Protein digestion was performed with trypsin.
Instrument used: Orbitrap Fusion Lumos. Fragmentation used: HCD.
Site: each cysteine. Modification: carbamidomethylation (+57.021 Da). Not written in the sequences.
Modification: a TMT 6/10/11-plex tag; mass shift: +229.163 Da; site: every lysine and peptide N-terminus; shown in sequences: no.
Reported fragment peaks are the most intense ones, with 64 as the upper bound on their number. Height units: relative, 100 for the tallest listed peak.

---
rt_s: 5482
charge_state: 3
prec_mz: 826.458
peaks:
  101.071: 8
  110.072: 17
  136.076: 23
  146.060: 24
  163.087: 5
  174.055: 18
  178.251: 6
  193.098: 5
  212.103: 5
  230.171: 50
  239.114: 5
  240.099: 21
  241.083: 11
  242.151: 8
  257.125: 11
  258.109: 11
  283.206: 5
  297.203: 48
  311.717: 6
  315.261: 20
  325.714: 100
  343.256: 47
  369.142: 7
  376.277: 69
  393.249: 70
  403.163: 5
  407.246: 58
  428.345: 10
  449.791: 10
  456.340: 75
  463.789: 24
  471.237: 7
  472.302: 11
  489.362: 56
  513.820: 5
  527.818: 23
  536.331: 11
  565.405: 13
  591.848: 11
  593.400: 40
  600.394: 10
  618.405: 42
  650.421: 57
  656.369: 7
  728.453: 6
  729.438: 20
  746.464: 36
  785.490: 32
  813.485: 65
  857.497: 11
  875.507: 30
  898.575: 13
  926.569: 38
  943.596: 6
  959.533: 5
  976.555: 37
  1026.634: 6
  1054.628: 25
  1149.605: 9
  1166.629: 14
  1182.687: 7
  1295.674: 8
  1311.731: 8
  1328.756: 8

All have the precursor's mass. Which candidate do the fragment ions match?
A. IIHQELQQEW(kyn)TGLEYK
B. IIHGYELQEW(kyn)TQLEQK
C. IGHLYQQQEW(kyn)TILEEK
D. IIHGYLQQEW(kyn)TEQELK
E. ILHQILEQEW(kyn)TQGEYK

Best fit: D

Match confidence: 0.90
Assignments: 325.714 is b_4++; 456.340 is b_2; 376.277 is y_1; 813.485 is b_5; 407.246 is b_5++; 650.421 is b_4; 489.362 is y_2; 230.171 is tag ion; 297.203 is b_3++; 343.256 is b_1; 618.405 is y_3; 593.400 is b_3; 926.569 is b_6; 976.555 is y_6; 746.464 is y_4; 785.490 is a_5; 875.507 is y_5; 1054.628 is b_7; 463.789 is b_6++; 527.818 is b_7++; 136.076 is imm Y; 240.099 is QE-H2O internal; 315.261 is a_1; 729.438 is y_4-NH3; 110.072 is imm H; 1166.629 is y_7; 898.575 is a_6; 565.405 is a_3; 258.109 is QE internal; 591.848 is b_8++; 857.497 is y_5-H2O; 257.125 is QQ internal; 428.345 is a_2; 600.394 is y_3-H2O; 1149.605 is y_7-NH3; 1311.731 is b_9; 101.071 is imm Q; 1295.674 is y_8; 242.151 is LQ internal; 656.369 is b_9++; 471.237 is IHGY internal; 1182.687 is b_8; 728.453 is y_4-H2O; 1026.634 is a_7; 959.533 is y_6-NH3